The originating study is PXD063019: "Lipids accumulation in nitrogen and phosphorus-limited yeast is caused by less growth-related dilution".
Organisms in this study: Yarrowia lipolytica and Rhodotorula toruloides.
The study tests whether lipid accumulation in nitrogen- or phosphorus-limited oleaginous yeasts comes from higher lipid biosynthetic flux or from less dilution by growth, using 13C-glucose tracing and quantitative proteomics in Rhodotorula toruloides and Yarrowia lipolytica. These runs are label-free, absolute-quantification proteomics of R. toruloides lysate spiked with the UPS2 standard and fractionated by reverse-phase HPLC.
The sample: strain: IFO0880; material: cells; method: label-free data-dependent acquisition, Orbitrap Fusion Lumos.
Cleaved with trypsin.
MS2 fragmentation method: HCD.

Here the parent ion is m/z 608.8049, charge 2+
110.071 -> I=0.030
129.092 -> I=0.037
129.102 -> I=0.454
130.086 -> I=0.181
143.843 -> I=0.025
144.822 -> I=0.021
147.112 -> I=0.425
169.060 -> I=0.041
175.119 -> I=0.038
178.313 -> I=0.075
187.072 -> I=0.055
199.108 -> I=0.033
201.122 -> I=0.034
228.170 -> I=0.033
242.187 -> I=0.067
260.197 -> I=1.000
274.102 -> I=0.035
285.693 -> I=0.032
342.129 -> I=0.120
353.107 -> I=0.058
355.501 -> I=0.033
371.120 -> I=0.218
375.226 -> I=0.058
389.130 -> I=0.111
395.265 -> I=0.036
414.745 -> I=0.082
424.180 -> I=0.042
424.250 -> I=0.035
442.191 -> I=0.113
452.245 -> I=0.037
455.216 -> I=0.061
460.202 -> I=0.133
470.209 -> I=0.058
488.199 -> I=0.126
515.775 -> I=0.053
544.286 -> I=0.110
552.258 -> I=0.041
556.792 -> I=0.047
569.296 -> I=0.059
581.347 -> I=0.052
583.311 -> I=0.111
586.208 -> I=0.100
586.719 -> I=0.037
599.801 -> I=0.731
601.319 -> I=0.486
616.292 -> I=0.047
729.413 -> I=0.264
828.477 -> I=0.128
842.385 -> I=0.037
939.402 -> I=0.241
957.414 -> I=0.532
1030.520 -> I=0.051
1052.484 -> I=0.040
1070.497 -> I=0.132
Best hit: EGSDVKPEDIK, 0.99
Formula: C51H85N13O21; Monoisotopic mass: 1215.5983 Da; Error: -2.5 ppm; Backbone bonds with an ion: 9 of 10; Neutral mass: 1215.595 Da; Cleavage: one end was not made by the enzyme
Identified fragments: y1-H2O (129.102), y1-NH3 (130.086), y1 (147.112), b2-H2O (169.060), b2 (187.072), VK internal (228.170), y2-H2O (242.187), y2 (260.197), b3 (274.102), PED internal (342.129), b4-H2O (371.120), y3 (375.226), b4 (389.130), y7²⁺ (414.745), PEDI internal (455.216), a5 (460.202), b9-H2O²⁺ (470.209), b5 (488.199), y9²⁺ (515.775), y10²⁺ (544.286), y5-H2O (583.311), prec-H2O²⁺ (599.801), y5 (601.319), b6 (616.292), y6 (729.413), y7 (828.477), b8 (842.385), b9-H2O (939.402), b9 (957.414), b10-H2O (1052.484), b10 (1070.497)